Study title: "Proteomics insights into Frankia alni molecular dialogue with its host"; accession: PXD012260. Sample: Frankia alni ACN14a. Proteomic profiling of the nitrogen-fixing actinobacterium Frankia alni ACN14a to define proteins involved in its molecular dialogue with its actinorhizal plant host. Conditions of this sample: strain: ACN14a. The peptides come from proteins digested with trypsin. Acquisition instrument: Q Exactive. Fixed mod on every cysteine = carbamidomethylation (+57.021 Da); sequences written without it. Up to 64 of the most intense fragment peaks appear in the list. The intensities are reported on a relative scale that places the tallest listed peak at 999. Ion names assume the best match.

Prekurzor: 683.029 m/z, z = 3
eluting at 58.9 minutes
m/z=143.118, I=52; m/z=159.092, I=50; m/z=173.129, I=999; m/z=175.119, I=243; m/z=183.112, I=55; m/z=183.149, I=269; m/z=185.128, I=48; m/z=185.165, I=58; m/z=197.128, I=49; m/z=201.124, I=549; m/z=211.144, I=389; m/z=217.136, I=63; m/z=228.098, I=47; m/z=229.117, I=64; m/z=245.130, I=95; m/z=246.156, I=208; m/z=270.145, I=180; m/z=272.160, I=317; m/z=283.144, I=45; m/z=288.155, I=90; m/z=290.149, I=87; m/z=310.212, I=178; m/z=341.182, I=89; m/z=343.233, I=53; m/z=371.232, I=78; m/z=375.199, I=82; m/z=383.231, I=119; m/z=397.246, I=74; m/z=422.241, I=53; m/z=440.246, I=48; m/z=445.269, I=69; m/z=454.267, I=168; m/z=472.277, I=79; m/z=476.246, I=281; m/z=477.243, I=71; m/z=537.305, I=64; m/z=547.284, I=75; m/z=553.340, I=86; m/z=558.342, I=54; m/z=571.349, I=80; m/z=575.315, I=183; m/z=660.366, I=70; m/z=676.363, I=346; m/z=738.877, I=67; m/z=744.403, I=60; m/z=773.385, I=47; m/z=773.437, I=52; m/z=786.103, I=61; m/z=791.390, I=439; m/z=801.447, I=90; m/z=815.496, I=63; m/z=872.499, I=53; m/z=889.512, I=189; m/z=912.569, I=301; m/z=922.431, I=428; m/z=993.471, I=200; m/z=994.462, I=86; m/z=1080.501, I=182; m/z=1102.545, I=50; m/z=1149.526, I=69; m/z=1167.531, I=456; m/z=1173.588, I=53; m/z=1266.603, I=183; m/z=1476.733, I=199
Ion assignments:
* 175.119 = y1
* 246.156 = y2
* 375.199 = y3
* 476.246 = y4
* 575.315 = y5
* 676.363 = y6
* 791.390 = y7
* 922.431 = y8
* 993.471 = y9
* 1080.501 = y10
* 1167.531 = y11
* 1266.603 = y12
* 1476.733 = y14
* 738.877 = y14^2+
* 201.124 = b2
* 288.155 = b3
* 472.277 = b5
* 571.349 = b6
* 773.385 = y7-H2O
* 1149.526 = y11-H2O
* 183.112 = b2-H2O
* 270.145 = b3-H2O
* 383.231 = b4-H2O
* 454.267 = b5-H2O
* 553.340 = b6-H2O
* 173.129 = a2
* 183.149 = internal PL-CO
* 185.128 = internal LA
* 197.128 = internal VP
* 211.144 = internal PL
* 272.160 = internal SLA
* 310.212 = internal VPL
* 371.232 = internal SLAV
* 397.246 = internal PLVS
Likeliest peptide: SISLAVPLVSSAMDTVTEAR (prob. 0.99)
Mods: none
Formula: C87H151N23O31S
Monoisotopic mass: 2046.0667 Da
Residues whose order the peaks leave open: S1-I2, L4-A5, P7-L8